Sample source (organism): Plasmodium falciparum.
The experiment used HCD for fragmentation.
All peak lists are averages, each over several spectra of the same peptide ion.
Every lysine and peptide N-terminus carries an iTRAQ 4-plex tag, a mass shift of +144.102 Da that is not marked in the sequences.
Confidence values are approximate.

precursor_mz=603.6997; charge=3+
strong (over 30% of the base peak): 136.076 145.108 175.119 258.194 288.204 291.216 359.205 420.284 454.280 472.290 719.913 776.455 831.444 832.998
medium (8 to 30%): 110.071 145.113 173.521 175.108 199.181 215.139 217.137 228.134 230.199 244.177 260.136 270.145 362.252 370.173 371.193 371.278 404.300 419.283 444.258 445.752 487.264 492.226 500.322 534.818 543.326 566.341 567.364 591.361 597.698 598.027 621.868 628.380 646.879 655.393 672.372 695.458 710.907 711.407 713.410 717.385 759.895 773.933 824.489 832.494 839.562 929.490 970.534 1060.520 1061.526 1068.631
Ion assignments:
m/z 291.216: y1
m/z 454.280: y2
m/z 567.364: y3
m/z 839.562: y4
m/z 420.284: y4 2+
m/z 1068.631: y6
m/z 534.818: y6 2+
m/z 591.361: y7 2+
m/z 655.393: y8 2+
m/z 719.913: y9 2+
m/z 776.455: y10 2+
m/z 258.194: b1
m/z 371.278: b2
m/z 500.322: b3
m/z 628.380: b4
m/z 970.534: b7
m/z 621.868: b8 2+
m/z 646.879: y8-NH3 2+
m/z 710.907: y9-H2O 2+
m/z 230.199: a1
m/z 597.698: parent-H2O 3+
m/z 598.027: parent-NH3 3+
m/z 228.134: internal IN
m/z 371.193: internal IEQ
m/z 136.076: immonium Y
m/z 145.108: intact tag
m/z 711.407: y9-H2O 2+ isotope
Candidates: {"IIEQINDKIYK": "secure, 99%"}
Mods: only the fixed ones
Elemental formula: C75[13C]9H141N18[15N]3O22
Calculated monoisotopic mass: 1808.0773 Da
Share of listed intensity explained: 49%
Residues the ladder does not order: N6-D7